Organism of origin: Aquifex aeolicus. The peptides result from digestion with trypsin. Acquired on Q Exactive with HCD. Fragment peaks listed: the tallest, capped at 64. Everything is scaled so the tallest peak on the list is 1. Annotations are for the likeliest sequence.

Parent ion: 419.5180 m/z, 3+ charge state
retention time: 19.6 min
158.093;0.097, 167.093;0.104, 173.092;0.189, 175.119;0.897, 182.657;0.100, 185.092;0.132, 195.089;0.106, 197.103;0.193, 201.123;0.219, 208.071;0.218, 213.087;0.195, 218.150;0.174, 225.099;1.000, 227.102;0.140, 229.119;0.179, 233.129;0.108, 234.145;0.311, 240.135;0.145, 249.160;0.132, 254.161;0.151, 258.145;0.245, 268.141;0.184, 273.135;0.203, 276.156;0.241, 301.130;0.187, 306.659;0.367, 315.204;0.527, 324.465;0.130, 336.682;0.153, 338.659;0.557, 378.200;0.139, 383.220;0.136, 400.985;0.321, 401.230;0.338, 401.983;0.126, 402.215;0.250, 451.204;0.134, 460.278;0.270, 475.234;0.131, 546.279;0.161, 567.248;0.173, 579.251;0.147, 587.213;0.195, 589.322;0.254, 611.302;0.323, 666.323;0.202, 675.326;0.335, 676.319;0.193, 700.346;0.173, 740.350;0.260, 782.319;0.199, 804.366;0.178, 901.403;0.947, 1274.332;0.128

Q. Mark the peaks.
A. 218.150 -> y2 +AK, 315.204 -> y3 +P, 475.234 -> y4 +C(+57.02), 546.279 -> y5 +A, 675.326 -> y6 +E, 804.366 -> y7 +E, 901.403 -> y8 +P, 451.204 -> y8^2, 227.102 -> b4^2, 782.319 -> b7 +EEA, 201.123 -> y2-17, 587.213 -> internal PEEAC(+57.02)

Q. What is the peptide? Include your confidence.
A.
- MSHPEEAC(+57.02)PAK (0.99)

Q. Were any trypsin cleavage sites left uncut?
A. No missed sites.

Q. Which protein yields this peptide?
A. Alkyl hydroperoxide reductase C (ahpC1, O66779), residues 177 to 187.

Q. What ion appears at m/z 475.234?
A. m/z 475.234 is due to y4, that is, the last 4 residues (CPAK), charge 1+.

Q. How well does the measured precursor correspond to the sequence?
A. Calculated m/z: 419.5181; error: -0.3 ppm.